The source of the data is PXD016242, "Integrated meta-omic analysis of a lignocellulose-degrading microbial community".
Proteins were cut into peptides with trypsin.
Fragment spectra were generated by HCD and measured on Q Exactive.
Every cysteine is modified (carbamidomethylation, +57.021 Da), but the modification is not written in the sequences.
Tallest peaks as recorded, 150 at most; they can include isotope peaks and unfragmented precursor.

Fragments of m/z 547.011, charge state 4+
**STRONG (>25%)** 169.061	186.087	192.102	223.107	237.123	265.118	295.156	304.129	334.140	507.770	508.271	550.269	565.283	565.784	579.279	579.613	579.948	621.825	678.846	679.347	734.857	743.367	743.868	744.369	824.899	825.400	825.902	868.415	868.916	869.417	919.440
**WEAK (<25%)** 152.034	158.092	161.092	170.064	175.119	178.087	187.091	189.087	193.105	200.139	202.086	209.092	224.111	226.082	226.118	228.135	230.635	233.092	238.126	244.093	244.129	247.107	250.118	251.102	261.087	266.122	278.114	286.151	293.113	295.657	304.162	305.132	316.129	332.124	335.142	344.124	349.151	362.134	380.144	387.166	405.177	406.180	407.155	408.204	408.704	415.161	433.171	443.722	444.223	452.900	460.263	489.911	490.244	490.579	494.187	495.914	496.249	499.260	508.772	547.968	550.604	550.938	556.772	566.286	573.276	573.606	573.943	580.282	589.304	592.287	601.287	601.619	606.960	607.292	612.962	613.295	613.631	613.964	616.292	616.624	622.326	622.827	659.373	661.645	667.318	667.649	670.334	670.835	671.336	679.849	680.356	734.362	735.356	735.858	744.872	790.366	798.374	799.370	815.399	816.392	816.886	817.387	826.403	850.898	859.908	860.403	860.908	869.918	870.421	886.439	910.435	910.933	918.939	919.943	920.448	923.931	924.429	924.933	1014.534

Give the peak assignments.
158.09 [a2]; 161.09 [internal TS-CO]; 169.06 [b2-NH3]; 170.06 [b2-NH3 iso1]; 175.12 [y1]; 186.09 [b2]; 187.09 [b2 iso1]; 189.09 [internal TS]; 200.14 [internal KA]; 223.11 [internal SY-CO]; 224.11 [internal SY-CO iso1]; 226.08 [internal EN-H2O]; 228.14 [internal NI]; 230.64 [y3++]; 233.09 [internal SY-H2O]; 237.12 [internal YT-CO]; 238.13 [internal YT-CO iso1]; 244.09 [internal EN]; 244.13 [internal DK]; 247.11 [internal YT-H2O]; 250.12 [internal NY-CO]; 251.10 [internal SY]; 265.12 [internal YT]; 266.12 [internal YT iso1]; 278.11 [internal NY]; 286.15 [y2-H2O]; 293.11 [internal YE]; 295.16 [y4++]; 295.66 [y4++ iso1]; 304.16 [y2]; 332.12 [b3-NH3]; 349.15 [b3]; 362.13 [internal SYE-H2O]; 380.14 [internal SYE]; 407.16 [internal YEN]; 408.20 [y6++]; 408.70 [y6++ iso1]; 433.17 [b4-NH3]; 443.72 [y7++]; 444.22 [y7++ iso1]; 452.90 [y11+++]; 460.26 [y3]; 494.19 [internal SYEN]; 495.91 [y12+++]; 496.25 [y12+++ iso1]; 499.26 [y8-NH3++]; 507.77 [y8++]; 508.27 [y8++ iso1]; 508.77 [y8++ iso2]; 550.27 [y13+++]; 550.60 [y13+++ iso1]; 550.94 [y13+++ iso2]; 556.77 [y9-NH3++]; 565.28 [y9++]; 565.78 [y9++ iso1]; 566.29 [y9++ iso2]; 579.28 [y14+++]; 579.61 [y14+++ iso1]; 579.95 [y14+++ iso2]; 580.28 [y14+++ iso3]; 589.30 [y4]; 612.96 [y15+++]; 613.30 [y15+++ iso1]; 613.63 [y15+++ iso2]; 613.96 [y15+++ iso3]; 621.83 [y10++]; 622.33 [y10++ iso1]; 622.83 [y10++ iso2]; 667.32 [y16+++]; 667.65 [y16+++ iso1]; 670.33 [y11-NH3++]; 670.84 [y11-NH3++ iso1]; 671.34 [y11-NH3++ iso2]; 678.85 [y11++]; 679.35 [y11++ iso1]; 679.85 [y11++ iso2]; 680.36 [y11++ iso3]; 734.36 [y12-H2O++]; 734.86 [y12-NH3++]; 735.36 [y12-NH3++ iso1]; 735.86 [y12-NH3++ iso2]; 743.37 [y12++]; 743.87 [y12++ iso1]; 744.37 [y12++ iso2]; 744.87 [y12++ iso3]; 798.37 [y6-NH3]; 799.37 [y6-NH3 iso1]; 815.40 [y6]; 816.39 [y13-NH3++]; 824.90 [y13++]; 825.40 [y13++ iso1]; 825.90 [y13++ iso2]; 826.40 [y13++ iso3]; 859.91 [y14-NH3++]; 860.40 [y14-NH3++ iso1]; 860.91 [y14-NH3++ iso2]; 868.42 [y14++]; 868.92 [y14++ iso1]; 869.42 [y14++ iso2]; 869.92 [y14++ iso3]; 886.44 [y7]; 918.94 [y15++]; 919.44 [y15++ iso1]; 919.94 [y15++ iso2]; 920.45 [y15++ iso3]; 1014.53 [y8]

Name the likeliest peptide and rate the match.
ANYTSYENIDKAPEERER, high, 99%